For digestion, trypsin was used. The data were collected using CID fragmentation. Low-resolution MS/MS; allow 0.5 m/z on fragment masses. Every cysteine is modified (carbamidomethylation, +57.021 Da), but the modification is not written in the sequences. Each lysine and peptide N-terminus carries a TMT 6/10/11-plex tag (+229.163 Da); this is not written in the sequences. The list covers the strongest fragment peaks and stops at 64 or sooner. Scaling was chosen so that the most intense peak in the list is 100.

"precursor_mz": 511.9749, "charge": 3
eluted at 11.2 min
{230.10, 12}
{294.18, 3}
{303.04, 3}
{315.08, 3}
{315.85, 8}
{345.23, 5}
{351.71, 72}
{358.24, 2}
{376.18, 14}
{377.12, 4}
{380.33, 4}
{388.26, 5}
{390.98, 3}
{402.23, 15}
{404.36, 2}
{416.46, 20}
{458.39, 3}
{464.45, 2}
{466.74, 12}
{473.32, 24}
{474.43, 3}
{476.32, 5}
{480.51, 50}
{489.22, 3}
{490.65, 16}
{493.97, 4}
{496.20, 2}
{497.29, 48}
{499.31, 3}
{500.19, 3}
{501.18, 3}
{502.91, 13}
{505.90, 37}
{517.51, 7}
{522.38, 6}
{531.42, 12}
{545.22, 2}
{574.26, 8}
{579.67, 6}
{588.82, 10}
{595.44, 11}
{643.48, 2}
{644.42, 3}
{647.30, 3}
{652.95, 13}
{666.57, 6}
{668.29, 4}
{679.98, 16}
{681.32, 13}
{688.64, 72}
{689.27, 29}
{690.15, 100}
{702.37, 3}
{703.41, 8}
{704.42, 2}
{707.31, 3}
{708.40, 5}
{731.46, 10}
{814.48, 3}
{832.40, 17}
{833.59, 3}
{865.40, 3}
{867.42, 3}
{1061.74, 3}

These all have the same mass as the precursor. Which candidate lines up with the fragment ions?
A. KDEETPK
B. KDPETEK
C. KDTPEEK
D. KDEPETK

Selected: A, KDEETPK. The matched b and y ions number 13 for A, 9 for B, 10 for C and 10 for D.

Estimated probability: 0.99
Peak assignments: 376.18 = y1 | 473.32 = y2 | 574.26 = y3 | 703.41 = y4 | 832.40 = y5 | 702.37 = b2 | 351.71 = b2 2+ | 480.51 = b4 2+ | 1061.74 = b5 | 531.42 = b5 2+ | 358.24 = y1-H2O | 416.46 = b3 2+ or y5 2+ | 505.90 = precursor-H2O 3+ | 377.12 = y1 13C | 704.42 = y4 13C | 833.59 = y5 13C